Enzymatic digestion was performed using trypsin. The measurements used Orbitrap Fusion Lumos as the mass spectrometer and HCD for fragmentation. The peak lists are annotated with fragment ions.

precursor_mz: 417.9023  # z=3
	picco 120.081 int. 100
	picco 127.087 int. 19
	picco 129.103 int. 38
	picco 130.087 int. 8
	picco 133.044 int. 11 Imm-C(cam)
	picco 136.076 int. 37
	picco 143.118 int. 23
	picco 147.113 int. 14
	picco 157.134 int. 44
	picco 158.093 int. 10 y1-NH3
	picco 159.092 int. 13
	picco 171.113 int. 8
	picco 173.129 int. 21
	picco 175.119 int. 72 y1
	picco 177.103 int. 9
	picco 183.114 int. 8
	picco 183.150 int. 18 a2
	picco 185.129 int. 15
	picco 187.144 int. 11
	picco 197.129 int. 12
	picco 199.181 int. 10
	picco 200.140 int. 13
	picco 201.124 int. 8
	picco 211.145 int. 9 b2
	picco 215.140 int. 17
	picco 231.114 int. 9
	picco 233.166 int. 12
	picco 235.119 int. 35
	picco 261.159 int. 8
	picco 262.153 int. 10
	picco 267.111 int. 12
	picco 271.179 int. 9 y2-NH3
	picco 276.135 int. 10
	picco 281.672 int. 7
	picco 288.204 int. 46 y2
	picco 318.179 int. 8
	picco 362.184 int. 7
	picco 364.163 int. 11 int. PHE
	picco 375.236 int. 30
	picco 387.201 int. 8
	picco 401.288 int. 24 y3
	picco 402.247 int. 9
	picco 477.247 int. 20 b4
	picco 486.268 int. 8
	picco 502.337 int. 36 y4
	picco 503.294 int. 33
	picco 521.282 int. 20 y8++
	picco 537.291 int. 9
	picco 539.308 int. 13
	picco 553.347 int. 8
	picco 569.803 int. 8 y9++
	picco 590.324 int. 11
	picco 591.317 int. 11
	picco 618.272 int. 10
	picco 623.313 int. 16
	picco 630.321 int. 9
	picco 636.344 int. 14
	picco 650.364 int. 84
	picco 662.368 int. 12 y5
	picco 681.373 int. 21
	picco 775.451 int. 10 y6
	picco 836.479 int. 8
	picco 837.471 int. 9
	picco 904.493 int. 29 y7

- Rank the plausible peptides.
  #1 LPHELC[Carbamidomethyl]TLIR | 0.99

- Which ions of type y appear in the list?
  y1, y2, y3, y4, y5, y6, y7, y8 and y9.

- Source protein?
  Mitochondrial-processing peptidase subunit alpha (PMPCA, Q10713), residues 461 to 470.